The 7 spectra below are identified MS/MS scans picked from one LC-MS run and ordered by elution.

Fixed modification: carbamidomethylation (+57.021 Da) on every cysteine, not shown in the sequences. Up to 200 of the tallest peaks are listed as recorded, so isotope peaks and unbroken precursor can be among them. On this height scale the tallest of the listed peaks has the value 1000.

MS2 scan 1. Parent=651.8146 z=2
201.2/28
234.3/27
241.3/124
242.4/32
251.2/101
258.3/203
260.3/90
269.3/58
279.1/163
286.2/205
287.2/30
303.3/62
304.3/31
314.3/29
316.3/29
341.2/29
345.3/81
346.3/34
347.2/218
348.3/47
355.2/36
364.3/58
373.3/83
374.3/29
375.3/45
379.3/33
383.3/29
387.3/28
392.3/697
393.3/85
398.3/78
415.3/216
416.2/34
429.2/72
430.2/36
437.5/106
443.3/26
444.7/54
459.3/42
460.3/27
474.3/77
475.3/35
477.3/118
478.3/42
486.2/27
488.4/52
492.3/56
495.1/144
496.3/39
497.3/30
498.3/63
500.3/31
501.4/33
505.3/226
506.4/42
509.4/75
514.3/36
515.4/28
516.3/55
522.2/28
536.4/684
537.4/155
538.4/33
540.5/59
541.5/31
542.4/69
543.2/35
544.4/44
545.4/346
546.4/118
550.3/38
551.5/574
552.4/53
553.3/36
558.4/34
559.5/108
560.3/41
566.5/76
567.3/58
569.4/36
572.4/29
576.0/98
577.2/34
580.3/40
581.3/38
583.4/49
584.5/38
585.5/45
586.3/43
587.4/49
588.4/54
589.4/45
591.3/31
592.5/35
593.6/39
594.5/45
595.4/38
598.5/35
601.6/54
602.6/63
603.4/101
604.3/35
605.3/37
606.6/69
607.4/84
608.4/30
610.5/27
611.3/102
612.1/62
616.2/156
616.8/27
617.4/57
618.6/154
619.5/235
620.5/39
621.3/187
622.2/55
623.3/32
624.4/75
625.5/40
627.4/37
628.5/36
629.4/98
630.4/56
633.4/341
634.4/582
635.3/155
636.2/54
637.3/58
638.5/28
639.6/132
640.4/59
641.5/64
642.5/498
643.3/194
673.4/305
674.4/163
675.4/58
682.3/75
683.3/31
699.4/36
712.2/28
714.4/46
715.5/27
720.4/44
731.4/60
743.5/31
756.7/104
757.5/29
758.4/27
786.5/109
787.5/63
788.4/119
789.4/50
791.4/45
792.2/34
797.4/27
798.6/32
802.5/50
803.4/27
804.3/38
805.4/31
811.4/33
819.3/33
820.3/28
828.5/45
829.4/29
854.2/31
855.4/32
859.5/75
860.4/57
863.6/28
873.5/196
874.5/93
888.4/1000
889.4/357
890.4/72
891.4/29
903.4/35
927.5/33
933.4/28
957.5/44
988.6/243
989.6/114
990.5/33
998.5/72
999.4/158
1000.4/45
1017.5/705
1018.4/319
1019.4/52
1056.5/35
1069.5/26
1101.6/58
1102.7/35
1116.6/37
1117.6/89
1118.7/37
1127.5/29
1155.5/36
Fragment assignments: 234.3 -> y2, 258.3 -> a2, 286.2 -> b2, 345.3 -> y3-H2O, 415.3 -> b3, 416.2 -> b3 isotope, 492.3 -> y4, 583.4 -> b5, 603.4 -> y5-H2O, 621.3 -> y5, 622.2 -> y5 isotope, 642.5 -> precursor-H2O^2, 720.4 -> y6, 791.4 -> y7, 811.4 -> b7, 888.4 -> y8, 889.4 -> y8 isotope, 1017.5 -> y9, 1018.4 -> y9 isotope, 1069.5 -> b9, 1116.6 -> y10
Peptide: WVEPAVEEESK [95%]

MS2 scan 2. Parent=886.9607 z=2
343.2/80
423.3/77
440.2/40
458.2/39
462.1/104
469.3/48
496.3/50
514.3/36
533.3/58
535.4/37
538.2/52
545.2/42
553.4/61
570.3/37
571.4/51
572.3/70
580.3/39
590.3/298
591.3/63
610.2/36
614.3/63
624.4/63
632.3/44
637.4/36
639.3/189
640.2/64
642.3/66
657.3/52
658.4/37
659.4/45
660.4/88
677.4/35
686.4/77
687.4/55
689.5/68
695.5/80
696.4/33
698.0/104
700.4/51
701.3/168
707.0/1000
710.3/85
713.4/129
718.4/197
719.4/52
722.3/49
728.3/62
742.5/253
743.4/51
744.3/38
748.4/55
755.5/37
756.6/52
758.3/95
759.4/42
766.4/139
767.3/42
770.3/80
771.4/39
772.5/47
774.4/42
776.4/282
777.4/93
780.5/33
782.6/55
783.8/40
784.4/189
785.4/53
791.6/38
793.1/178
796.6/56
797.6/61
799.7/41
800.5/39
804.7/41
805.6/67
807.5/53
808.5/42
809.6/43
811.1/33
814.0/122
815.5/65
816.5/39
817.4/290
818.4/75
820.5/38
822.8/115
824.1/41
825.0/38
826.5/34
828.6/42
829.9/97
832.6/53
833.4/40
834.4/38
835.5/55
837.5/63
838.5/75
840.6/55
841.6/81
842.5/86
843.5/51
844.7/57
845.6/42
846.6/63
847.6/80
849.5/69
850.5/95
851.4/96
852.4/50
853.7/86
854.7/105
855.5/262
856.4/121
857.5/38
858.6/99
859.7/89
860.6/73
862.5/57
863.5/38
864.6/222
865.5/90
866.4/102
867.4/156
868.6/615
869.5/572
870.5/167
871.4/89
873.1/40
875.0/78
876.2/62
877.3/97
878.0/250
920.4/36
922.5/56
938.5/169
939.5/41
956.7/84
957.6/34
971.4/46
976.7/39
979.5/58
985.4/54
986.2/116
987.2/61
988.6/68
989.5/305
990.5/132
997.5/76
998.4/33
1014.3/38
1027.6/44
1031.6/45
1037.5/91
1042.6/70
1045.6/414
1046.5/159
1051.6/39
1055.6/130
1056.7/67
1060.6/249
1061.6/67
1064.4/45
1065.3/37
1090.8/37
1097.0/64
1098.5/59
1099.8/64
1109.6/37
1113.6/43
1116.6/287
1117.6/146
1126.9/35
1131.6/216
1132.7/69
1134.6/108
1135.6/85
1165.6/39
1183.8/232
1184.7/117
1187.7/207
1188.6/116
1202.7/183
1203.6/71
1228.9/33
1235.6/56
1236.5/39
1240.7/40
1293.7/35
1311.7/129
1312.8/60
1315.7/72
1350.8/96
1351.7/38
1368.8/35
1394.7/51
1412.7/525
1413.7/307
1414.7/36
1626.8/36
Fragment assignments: 440.2 -> b5-H2O, 458.2 -> b5, 462.1 -> y4, 533.3 -> y5, 553.4 -> b6-H2O, 571.4 -> b6, 572.3 -> y6-H2O, 590.3 -> y6, 591.3 -> y6 isotope, 624.4 -> b7-H2O, 642.3 -> b7, 695.5 -> b8-H2O, 696.4 -> b8-H2O isotope, 701.3 -> y7-NH3, 713.4 -> b8, 718.4 -> y7, 719.4 -> y7 isotope, 766.4 -> b9-H2O, 767.3 -> b9-H2O isotope, 784.4 -> b9, 785.4 -> b9 isotope, 817.4 -> y8, 818.4 -> y8 isotope, 867.4 -> b10-H2O, 878.0 -> precursor-H2O^2, 938.5 -> b11-H2O, 939.5 -> b11-H2O isotope, 956.7 -> b11, 957.6 -> b11 isotope, 989.5 -> y10, 990.5 -> y10 isotope, 1037.5 -> b12-H2O, 1042.6 -> y11-H2O, 1055.6 -> b12, 1056.7 -> b12 isotope, 1060.6 -> y11, 1061.6 -> y11 isotope, 1113.6 -> y12-H2O, 1131.6 -> y12, 1132.7 -> y12 isotope, 1165.6 -> b13-H2O, 1183.8 -> b13, 1184.7 -> b13 isotope, 1202.7 -> y13, 1203.6 -> y13 isotope, 1240.7 -> b14, 1293.7 -> b15-H2O, 1311.7 -> b15, 1312.8 -> b15 isotope, 1315.7 -> y14, 1350.8 -> b16-H2O, 1368.8 -> b16
Peptide: SPATTLAAATAVQGAGTER [99%]

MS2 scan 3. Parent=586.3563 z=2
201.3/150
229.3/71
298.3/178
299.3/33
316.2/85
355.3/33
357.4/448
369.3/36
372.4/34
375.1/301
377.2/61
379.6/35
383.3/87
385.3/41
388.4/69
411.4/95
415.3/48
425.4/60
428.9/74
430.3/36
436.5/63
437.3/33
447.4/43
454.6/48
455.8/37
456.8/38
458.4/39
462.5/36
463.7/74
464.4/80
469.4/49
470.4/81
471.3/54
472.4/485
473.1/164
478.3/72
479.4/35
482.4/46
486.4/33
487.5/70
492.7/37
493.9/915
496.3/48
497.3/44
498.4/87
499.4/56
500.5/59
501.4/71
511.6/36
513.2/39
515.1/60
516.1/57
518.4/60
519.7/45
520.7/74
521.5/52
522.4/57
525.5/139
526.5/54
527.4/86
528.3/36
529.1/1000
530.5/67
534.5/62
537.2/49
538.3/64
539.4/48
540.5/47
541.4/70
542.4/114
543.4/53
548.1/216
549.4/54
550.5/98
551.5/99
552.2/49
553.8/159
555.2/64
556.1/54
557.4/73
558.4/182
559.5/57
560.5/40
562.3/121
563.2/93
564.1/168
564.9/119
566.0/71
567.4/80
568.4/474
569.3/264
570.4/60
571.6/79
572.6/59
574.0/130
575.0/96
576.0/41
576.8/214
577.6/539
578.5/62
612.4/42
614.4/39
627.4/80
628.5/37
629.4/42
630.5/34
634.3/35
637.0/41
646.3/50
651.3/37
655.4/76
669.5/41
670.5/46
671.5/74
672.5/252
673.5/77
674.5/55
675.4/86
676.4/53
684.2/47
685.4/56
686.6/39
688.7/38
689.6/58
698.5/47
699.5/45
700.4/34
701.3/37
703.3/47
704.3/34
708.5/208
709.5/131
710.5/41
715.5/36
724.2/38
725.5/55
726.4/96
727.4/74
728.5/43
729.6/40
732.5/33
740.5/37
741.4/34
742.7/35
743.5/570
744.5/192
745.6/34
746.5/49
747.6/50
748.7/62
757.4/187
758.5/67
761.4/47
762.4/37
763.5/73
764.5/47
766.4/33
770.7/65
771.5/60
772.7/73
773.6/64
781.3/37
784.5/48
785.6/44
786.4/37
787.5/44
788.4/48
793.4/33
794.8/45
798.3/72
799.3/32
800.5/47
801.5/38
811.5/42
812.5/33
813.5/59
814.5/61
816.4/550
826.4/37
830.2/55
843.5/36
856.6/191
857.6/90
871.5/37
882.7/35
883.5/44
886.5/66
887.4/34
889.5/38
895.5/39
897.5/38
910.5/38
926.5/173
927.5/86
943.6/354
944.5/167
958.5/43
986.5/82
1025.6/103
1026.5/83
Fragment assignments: 201.3 -> a2, 316.2 -> b3, 470.4 -> y4-NH3, 472.4 -> y9^2, 487.5 -> y4, 529.1 -> y10^2, 558.4 -> y5, 559.5 -> y5 isotope, 577.6 -> precursor-H2O^2, 614.4 -> b6, 672.5 -> y6, 673.5 -> y6 isotope, 685.4 -> b7, 726.4 -> y7-NH3, 743.5 -> y7, 744.5 -> y7 isotope, 766.4 -> b8-H2O, 784.5 -> b8, 856.6 -> y8, 857.6 -> y8 isotope, 943.6 -> y9, 944.5 -> y9 isotope, 1025.6 -> b10, 1026.5 -> b10 isotope
Peptide: DLSIANAVLKK [99%]

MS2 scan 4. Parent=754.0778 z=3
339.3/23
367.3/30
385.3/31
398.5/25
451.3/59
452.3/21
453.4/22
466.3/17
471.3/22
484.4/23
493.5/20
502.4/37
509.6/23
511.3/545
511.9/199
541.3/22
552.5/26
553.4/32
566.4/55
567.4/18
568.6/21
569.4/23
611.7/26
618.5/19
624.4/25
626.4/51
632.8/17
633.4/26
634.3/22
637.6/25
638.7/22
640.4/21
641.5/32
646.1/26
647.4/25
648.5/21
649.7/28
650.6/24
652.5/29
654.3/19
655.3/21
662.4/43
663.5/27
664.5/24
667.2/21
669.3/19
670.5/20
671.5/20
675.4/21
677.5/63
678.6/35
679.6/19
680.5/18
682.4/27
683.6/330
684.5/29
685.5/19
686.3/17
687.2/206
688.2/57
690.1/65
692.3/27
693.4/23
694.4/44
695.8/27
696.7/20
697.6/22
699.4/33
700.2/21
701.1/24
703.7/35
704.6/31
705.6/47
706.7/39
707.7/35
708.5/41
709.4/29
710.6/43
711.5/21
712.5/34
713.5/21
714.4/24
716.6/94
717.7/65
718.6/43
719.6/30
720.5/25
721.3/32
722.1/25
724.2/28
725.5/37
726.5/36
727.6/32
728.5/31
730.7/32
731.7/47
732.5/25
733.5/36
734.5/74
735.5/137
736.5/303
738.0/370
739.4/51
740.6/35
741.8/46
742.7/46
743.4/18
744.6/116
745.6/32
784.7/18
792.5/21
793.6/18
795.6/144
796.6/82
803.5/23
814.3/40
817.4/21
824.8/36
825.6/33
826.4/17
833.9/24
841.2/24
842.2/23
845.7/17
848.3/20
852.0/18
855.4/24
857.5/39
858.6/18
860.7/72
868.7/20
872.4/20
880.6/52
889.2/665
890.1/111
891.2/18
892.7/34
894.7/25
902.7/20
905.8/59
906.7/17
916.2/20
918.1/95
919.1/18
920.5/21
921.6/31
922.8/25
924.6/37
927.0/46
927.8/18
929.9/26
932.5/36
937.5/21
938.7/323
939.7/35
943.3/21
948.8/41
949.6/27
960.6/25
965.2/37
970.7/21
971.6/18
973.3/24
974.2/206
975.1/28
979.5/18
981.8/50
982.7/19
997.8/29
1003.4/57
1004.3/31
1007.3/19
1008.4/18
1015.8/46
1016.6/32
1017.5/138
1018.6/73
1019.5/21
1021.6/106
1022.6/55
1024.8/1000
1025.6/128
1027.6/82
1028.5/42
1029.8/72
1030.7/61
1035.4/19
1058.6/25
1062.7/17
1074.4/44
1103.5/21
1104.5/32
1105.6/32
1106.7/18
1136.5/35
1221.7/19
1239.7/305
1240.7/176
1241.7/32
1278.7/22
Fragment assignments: 385.3 -> b4, 451.3 -> y3, 452.3 -> y3 isotope, 484.4 -> b5, 511.3 -> y8^2, 541.3 -> b6, 566.4 -> y4, 567.4 -> y4 isotope, 683.6 -> y18^3, 694.4 -> y5, 716.6 -> y19^3, 795.6 -> y6, 796.6 -> y6 isotope, 889.2 -> y15^2, 924.6 -> y7, 938.7 -> y16^2, 974.2 -> y17^2, 1021.6 -> y8, 1022.6 -> y8 isotope, 1024.8 -> y18^2, 1239.7 -> b12, 1240.7 -> b12 isotope
Peptide: LVTAVGEVINKDPETKDYLR [99%]

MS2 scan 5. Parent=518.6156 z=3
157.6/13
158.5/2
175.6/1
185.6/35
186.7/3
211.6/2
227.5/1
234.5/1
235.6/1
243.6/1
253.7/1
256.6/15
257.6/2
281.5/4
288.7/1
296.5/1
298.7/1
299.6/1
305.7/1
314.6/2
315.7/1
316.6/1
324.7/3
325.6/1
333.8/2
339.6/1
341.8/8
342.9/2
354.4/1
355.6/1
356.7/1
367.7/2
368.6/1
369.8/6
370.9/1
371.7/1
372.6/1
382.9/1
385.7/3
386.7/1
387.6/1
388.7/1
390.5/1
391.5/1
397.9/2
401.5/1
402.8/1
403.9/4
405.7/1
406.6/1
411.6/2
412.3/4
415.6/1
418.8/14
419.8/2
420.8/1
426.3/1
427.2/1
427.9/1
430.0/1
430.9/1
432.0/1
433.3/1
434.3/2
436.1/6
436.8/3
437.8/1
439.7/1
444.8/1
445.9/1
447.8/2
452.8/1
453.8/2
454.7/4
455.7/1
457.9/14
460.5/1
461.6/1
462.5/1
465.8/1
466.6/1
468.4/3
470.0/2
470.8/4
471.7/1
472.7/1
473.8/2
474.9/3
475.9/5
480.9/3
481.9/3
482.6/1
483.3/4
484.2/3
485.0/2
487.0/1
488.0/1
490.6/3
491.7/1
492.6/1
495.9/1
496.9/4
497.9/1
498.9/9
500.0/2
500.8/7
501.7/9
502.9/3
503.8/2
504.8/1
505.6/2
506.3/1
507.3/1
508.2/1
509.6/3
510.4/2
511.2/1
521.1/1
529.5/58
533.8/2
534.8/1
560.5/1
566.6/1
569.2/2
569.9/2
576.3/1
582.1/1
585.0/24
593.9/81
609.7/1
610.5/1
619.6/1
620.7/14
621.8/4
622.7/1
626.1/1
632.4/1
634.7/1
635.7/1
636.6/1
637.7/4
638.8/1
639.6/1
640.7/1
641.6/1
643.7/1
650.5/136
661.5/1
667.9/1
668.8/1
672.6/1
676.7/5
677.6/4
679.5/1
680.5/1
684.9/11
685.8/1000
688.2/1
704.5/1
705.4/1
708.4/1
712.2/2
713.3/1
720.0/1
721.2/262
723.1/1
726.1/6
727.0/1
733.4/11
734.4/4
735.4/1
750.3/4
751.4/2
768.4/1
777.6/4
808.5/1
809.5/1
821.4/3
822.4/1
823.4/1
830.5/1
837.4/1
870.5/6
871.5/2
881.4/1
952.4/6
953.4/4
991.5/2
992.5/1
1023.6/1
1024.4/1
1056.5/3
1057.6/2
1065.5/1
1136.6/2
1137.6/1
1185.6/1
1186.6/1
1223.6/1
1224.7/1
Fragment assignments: 185.6 -> b2, 685.8 -> y12^2, 721.2 -> y13^2
Peptide: LAALEWHISDLASK [90%]

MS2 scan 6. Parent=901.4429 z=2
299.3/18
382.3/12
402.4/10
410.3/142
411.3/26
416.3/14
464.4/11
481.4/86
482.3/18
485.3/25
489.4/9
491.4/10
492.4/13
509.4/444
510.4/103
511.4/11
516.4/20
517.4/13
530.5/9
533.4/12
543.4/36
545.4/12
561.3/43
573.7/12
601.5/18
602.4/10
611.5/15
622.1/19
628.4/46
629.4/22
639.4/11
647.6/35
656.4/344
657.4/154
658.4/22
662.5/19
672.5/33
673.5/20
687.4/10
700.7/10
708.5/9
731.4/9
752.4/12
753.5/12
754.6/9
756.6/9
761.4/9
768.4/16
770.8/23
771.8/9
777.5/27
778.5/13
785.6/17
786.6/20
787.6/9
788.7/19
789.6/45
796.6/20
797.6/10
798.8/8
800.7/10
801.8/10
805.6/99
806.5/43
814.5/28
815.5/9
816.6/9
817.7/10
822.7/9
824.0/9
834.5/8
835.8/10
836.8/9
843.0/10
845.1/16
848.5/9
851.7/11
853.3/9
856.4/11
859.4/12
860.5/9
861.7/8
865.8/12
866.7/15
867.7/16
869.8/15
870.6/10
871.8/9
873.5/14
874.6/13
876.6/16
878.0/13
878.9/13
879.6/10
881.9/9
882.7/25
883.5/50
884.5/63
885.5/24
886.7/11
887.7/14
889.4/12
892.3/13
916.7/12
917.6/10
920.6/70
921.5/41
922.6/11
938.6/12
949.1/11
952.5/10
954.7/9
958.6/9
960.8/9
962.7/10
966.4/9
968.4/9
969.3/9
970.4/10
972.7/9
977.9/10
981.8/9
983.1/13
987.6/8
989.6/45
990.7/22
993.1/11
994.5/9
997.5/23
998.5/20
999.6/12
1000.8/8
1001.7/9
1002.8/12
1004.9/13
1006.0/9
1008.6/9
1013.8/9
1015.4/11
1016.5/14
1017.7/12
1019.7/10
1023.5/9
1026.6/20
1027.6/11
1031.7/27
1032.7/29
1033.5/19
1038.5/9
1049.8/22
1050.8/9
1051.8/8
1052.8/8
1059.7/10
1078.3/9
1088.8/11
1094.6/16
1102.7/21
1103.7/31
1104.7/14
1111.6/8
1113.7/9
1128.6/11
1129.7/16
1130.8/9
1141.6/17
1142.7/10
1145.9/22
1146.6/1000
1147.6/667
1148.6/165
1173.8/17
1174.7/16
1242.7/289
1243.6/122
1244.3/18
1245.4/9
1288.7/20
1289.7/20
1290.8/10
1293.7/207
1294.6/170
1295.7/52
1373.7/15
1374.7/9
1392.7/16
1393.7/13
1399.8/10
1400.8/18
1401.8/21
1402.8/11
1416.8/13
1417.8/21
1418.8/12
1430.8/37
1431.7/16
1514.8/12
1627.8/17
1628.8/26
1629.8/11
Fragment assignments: 410.3 -> b4, 411.3 -> b4 isotope, 481.4 -> a5, 509.4 -> b5, 510.4 -> b5 isotope, 628.4 -> a6, 647.6 -> y10^2, 656.4 -> b6, 657.4 -> b6 isotope, 789.6 -> y13^2, 805.6 -> y6, 806.5 -> y6 isotope, 920.6 -> y7, 921.5 -> y7 isotope, 997.5 -> b9, 1031.7 -> y8-H2O, 1146.6 -> y9, 1147.6 -> y9 isotope, 1293.7 -> y10, 1294.6 -> y10 isotope
Peptide: (pyro)-QLGQVFPEDPYEQLR [99%]

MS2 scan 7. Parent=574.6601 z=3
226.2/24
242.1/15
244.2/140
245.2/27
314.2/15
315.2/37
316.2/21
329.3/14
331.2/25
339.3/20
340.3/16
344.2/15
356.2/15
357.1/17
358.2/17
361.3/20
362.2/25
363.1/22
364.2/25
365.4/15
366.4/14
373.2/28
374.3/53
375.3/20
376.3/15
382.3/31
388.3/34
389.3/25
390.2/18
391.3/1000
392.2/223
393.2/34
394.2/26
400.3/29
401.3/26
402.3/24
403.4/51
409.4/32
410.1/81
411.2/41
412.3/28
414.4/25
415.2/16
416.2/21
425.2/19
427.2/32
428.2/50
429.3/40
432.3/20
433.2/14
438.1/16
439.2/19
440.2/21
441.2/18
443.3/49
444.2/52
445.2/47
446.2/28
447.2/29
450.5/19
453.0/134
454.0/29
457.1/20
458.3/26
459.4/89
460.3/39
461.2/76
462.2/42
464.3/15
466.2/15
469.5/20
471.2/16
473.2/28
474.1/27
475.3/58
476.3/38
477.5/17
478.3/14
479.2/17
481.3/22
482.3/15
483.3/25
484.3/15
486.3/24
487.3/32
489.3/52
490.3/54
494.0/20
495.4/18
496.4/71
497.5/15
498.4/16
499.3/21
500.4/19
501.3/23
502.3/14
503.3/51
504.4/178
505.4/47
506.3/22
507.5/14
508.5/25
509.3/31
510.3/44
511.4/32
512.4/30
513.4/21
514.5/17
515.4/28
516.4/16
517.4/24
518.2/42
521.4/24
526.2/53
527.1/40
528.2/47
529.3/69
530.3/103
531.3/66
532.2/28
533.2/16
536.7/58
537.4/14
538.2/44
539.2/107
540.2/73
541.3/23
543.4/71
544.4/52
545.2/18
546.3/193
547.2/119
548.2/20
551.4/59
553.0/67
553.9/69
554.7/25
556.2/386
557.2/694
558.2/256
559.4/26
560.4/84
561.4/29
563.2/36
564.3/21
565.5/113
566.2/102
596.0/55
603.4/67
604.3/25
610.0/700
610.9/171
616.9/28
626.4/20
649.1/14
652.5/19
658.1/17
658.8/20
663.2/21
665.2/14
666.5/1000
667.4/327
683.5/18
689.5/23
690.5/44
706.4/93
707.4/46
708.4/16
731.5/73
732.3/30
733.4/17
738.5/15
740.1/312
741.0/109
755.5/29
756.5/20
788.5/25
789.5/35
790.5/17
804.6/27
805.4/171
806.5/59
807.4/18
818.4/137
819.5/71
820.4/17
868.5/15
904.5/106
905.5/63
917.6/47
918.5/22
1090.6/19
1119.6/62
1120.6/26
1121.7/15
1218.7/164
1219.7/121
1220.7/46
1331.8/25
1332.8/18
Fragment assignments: 244.2 -> y2, 391.3 -> y3, 392.2 -> y3 isotope, 410.1 -> y7^2, 453.0 -> b8^2, 459.4 -> y8^2, 504.4 -> y4, 505.4 -> y4 isotope, 560.4 -> b10^2, 603.4 -> y5, 604.3 -> y5 isotope, 610.0 -> b11^2, 666.5 -> b12^2, 706.4 -> b6, 707.4 -> b6 isotope, 731.5 -> y6, 732.3 -> y6 isotope, 740.1 -> b13^2, 805.4 -> b7, 806.5 -> b7 isotope, 818.4 -> y7, 819.5 -> y7 isotope, 904.5 -> b8, 905.5 -> b8 isotope, 917.6 -> y8, 918.5 -> y8 isotope, 1119.6 -> b10, 1120.6 -> b10 isotope, 1218.7 -> b11, 1219.7 -> b11 isotope, 1331.8 -> b12, 1332.8 -> b12 isotope
Peptide: LQGMIYVVSQVLFPK [99%]

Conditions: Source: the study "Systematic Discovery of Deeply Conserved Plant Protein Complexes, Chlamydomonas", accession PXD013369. Sample from Chlamydomonas reinhardtii. Sample details: run type: fraction series; material: whole cells; fraction: 50. Enzyme used for proteolysis: trypsin. Fragmented by CID. The fragment scans are low resolution (about ±0.5 m/z).